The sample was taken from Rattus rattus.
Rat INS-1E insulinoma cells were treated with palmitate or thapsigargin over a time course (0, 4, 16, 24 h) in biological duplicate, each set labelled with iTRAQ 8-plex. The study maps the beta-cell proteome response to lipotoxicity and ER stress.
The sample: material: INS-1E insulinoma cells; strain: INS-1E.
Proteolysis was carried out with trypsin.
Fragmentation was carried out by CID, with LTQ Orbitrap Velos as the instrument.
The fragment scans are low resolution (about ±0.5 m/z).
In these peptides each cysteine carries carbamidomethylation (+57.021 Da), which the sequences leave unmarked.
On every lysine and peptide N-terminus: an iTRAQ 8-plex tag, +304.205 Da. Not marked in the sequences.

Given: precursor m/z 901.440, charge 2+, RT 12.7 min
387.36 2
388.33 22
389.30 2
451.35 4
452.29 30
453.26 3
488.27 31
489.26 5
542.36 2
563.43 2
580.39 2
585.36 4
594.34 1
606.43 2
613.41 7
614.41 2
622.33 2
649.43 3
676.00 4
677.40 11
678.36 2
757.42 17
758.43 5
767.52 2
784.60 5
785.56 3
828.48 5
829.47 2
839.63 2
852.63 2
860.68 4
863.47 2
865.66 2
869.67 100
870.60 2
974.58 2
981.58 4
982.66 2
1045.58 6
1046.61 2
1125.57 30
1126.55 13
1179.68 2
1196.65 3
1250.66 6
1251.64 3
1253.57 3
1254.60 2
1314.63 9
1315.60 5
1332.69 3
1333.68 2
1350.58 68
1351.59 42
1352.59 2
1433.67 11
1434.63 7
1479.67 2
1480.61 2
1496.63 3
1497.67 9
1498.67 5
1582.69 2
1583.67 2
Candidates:
- M[+15.9949]PGAPEAAPGDGAGAGR [0.90]
Mods: oxidation on M1
Molecular formula: C67[13C]7H120N23[15N]O26S
Backbone bonds with an ion: 7 of 16
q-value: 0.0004
Precursor neutral mass: 1800.865 Da
Order taken from the database: P5-A7, P9-D11, G12-R17
Fragment assignments:
387.36 2 none
388.33 22 none
389.30 2 none
451.35 4 none
452.29 30 b1
453.26 3 b1 M+1
488.27 31 y6
489.26 5 y6 M+1
542.36 2 none
563.43 2 none
580.39 2 none
585.36 4 y7-H2O
594.34 1 none
606.43 2 none
613.41 7 none
614.41 2 none
622.33 2 none
649.43 3 a4
676.00 4 y16 2+
677.40 11 b4
678.36 2 b4 M+1
757.42 17 y9
758.43 5 y9 M+1
767.52 2 none
784.60 5 none
785.56 3 none
828.48 5 y10
829.47 2 y10 M+1
839.63 2 none
852.63 2 none
860.68 4 none
863.47 2 none
865.66 2 none
869.67 100 none
870.60 2 none
974.58 2 b7
981.58 4 none
982.66 2 none
1045.58 6 b8
1046.61 2 b8 M+1
1125.57 30 y13
1126.55 13 y13 M+1
1179.68 2 none
1196.65 3 y14
1250.66 6 none
1251.64 3 none
1253.57 3 y15
1254.60 2 y15 M+1
1314.63 9 b11
1315.60 5 b11 M+1
1332.69 3 y16-H2O
1333.68 2 none
1350.58 68 y16
1351.59 42 y16 M+1
1352.59 2 none
1433.67 11 none
1434.63 7 none
1479.67 2 none
1480.61 2 none
1496.63 3 none
1497.67 9 none
1498.67 5 none
1582.69 2 none
1583.67 2 none